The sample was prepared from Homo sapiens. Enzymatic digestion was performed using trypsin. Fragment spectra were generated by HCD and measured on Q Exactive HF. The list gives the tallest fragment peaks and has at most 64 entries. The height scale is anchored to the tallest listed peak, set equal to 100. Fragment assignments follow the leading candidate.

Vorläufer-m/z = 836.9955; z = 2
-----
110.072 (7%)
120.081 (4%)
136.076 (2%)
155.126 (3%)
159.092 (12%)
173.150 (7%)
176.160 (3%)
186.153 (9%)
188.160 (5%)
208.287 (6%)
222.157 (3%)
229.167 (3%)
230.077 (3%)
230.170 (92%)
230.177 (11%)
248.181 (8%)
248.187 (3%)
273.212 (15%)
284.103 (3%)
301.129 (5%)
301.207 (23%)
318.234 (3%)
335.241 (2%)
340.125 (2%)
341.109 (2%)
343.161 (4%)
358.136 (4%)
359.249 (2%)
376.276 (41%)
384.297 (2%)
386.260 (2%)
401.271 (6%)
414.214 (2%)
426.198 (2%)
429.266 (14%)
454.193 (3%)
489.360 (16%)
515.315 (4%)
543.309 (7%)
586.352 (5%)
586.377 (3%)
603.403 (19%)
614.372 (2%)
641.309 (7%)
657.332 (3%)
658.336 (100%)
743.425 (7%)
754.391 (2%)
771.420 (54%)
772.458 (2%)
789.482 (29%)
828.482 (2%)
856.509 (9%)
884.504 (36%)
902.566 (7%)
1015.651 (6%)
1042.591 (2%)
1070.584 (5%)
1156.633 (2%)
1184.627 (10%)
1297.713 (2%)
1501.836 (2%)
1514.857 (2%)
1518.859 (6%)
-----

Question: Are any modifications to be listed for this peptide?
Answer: Reportable modification: yes; a TMT 6/10/11-plex tag on the N-terminus and a TMT 6/10/11-plex tag on K10.

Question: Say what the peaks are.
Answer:
376.276 y1 +K[TMT6plex]
489.360 y2 +I
603.403 y3 +N
789.482 y4 +W
902.566 y5 +I
1015.651 y6 +L
301.207 b1 +[TMT6plex]-A
429.266 b2 +Q
543.309 b3 +N
658.336 b4 +D
771.420 b5 +L
884.504 b6 +I
1070.584 b7 +W
1184.627 b8 +N
1297.713 b9 +I
359.249 y1-NH3
586.377 y3-NH3
772.458 y4-NH3
641.309 b4-NH3
754.391 b5-NH3
273.212 a1
401.271 a2
515.315 a3
743.425 a5
856.509 a6
1042.591 a7
1156.633 a8
828.482 p-NH3++
230.077 int ND
301.129 int WN
343.161 int NDL
358.136 int QND
414.214 int IWN
159.092 immonium W
230.170 cleaved tag

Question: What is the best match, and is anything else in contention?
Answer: [TMT6plex]-AQNDLIWNIK[TMT6plex]
Probability correct: 0.99

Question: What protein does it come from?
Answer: Poly [ADP-ribose] polymerase 1 (PARP1, P09874), residues 240 to 249.